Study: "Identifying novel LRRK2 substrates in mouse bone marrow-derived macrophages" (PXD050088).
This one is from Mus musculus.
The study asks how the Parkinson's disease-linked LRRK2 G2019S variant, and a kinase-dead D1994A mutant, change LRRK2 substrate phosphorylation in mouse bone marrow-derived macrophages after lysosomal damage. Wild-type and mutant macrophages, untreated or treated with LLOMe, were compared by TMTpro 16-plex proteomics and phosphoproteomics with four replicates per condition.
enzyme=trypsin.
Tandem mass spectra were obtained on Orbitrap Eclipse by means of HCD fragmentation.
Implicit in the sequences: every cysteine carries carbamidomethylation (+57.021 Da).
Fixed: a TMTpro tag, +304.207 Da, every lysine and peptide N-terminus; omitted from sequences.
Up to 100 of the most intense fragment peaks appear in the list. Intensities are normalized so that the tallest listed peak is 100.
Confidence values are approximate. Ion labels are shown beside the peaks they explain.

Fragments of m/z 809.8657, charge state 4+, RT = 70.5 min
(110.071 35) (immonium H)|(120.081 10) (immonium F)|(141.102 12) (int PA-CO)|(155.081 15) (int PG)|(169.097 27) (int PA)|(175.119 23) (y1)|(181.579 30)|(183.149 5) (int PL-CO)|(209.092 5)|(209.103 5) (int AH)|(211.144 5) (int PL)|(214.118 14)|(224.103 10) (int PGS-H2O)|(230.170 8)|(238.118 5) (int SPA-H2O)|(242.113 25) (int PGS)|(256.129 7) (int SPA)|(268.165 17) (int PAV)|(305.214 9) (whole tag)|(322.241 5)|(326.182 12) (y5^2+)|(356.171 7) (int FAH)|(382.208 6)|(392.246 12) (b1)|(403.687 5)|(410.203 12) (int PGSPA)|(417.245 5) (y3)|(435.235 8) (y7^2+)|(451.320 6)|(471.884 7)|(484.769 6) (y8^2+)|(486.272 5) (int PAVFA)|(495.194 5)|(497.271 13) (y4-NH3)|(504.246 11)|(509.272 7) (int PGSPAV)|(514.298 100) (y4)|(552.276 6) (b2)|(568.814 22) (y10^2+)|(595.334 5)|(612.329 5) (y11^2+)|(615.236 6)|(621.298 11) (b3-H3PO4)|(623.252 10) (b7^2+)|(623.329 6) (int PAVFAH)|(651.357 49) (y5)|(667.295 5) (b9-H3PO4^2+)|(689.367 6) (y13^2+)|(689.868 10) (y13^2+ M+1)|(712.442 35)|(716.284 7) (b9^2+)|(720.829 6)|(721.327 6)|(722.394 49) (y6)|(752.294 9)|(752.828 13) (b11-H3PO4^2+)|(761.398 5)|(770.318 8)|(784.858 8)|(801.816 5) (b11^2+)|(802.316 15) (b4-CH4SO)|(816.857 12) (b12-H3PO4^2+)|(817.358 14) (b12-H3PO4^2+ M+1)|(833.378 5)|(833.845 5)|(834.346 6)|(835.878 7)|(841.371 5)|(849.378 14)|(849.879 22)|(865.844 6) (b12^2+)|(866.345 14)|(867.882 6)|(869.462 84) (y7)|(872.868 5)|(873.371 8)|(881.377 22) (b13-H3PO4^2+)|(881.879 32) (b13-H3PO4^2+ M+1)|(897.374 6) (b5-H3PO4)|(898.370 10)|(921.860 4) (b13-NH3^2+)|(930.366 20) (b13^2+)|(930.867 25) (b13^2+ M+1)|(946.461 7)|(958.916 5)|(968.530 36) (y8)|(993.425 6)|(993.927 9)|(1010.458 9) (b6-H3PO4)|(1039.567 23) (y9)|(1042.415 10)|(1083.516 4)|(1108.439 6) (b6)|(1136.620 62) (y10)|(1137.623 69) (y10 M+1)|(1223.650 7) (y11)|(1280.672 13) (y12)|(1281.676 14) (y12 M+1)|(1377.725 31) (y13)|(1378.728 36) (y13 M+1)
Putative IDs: {"SCS(ph)M(ox)ELHGEGNQEPGSPAVFAHPLER": "98%"}
Mods: phosphorylation on S3 and oxidation on M4 | Chemical formula: C127[13C]7H208N37[15N]2O48PS2 | Share of listed intensity explained: 77% | Backbone bonds with an ion: 19 of 25 | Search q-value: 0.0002 | Source protein: DENN domain-containing protein 4C (Dennd4c, A6H8H2) | Protein positions: 1246-1271